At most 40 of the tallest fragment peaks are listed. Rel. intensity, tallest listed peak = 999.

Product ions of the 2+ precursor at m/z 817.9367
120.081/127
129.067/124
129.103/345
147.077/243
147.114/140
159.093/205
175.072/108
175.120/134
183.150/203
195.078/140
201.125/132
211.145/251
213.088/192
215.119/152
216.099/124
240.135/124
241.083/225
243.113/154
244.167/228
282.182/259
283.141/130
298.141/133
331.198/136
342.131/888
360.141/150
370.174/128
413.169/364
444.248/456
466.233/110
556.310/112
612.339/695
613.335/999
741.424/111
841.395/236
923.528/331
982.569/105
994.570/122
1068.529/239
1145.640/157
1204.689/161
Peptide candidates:
1. [+42.0106]-SETAPLAPTIPAPAEK - 90%
Mods: acetylation on the N-terminus | Bonds covered: 7 of 15 | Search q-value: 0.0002 | From protein: Histone H1.3 (H1-3, P16402) | Precursor neutral mass: 1633.859 Da | Order not shown by the fragments: S1-T3, P5-L6, P8-I10, P11-A12, P13-E15
Peak assignments:
342.131,b3-H2O
612.339,y6
444.248,y4
413.169,b4-H2O
129.103,y1-H2O
923.528,y9
282.182,internal-APL
241.083,b2-H2O
1204.689,y12
360.141,b3
147.114,y1
298.141,internal-PAE
240.135,internal-APA
994.570,y10
466.233,internal-PAPAE

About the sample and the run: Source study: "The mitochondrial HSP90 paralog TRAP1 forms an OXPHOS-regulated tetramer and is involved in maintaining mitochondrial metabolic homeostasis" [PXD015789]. The specimen is from Homo sapiens. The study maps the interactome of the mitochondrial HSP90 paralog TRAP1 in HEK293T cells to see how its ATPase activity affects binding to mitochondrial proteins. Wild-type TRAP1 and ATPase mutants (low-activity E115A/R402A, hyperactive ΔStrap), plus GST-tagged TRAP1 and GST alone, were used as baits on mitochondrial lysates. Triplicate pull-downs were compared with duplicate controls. Sample details: strain: HEK293T; material: mitochondrial lysate pull-down; treatment: bait: TRAP1 wild type. Digested with trypsin. Spectra from Q Exactive, fragmentation method HCD.